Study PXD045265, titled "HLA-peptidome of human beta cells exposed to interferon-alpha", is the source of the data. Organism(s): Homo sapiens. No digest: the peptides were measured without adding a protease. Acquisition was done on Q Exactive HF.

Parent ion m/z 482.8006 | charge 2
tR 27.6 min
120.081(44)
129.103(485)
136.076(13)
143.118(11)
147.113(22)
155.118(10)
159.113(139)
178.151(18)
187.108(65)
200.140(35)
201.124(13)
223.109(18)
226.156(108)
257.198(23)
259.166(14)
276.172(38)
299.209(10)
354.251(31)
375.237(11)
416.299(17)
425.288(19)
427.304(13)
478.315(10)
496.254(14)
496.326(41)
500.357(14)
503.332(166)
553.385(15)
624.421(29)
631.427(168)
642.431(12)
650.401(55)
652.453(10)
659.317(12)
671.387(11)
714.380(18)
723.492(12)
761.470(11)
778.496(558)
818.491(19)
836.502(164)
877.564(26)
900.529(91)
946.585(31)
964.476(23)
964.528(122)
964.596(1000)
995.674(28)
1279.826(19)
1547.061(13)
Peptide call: SVFKSIRK
P(correct): 99%
Modified residues: none
Molecular formula: C44H77N13O11
Monoisotopic mass: 963.5866 Da
Matched intensity: 71%
Backbone bonds with an ion: 6 of 7
Protein: Zinc finger MYM-type protein 4 (ZMYM4, Q5VZL5)
Position in protein: 146-153
Protein's organism: Homo sapiens
Ion assignments: 147.113 [y1]; 416.299 [y3]; 503.332 [y4]; 631.427 [y5]; 778.496 [y6]; 877.564 [y7]; 187.108 [b2]; 818.491 [b7]; 129.103 [y1-H2O]; 761.470 [y6-NH3]; 159.113 [a2]; 964.596 [parent]; 120.081 [imm F]